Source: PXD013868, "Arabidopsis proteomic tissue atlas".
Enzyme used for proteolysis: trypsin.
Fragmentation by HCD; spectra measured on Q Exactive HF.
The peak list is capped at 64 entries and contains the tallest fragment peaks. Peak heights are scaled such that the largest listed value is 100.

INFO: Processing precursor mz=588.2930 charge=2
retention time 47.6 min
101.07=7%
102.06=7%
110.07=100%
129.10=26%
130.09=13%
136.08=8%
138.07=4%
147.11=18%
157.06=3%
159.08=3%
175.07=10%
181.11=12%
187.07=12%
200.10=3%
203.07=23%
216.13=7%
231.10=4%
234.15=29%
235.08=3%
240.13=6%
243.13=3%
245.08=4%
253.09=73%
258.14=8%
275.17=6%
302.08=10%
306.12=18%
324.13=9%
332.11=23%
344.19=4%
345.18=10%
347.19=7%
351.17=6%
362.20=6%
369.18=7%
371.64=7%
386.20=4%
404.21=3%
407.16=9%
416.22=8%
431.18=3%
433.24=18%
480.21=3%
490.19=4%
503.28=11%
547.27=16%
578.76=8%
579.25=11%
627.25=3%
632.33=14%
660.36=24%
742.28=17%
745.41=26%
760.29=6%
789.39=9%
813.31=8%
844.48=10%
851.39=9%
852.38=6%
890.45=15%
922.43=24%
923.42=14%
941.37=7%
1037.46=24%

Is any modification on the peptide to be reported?
No modification to report.

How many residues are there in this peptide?
Peptide length = 11 residues.

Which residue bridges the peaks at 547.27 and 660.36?
Delta = 113.09; match: leucine or isoleucine (L/I) (residue mass 113.08).

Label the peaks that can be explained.
147.11: y1, 347.19: y3, 547.27: y5, 660.36: y6, 789.39: y7, 890.45: y8, 187.07: b2, 129.10: y1-H2O, 130.09: y1-NH3, 386.20: y7-H2O²⁺, 369.18: b4-H2O, 102.06: a1, 159.08: a2, 258.14: a3

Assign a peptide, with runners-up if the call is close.
EGVTEIAEAEK
Confidence: 0.99

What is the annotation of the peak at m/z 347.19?
The peak at m/z 347.19 is the ion y3, which here means the last 3 residues (AEK), charge 1+.

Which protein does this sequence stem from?
Methyl-CpG-binding domain-containing protein 10 (MBD10, Q9XI36), residues 146 to 156; number of other genes with the same peptide: 3.

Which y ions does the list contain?
y1, y3, y5, y6, y7 and y8.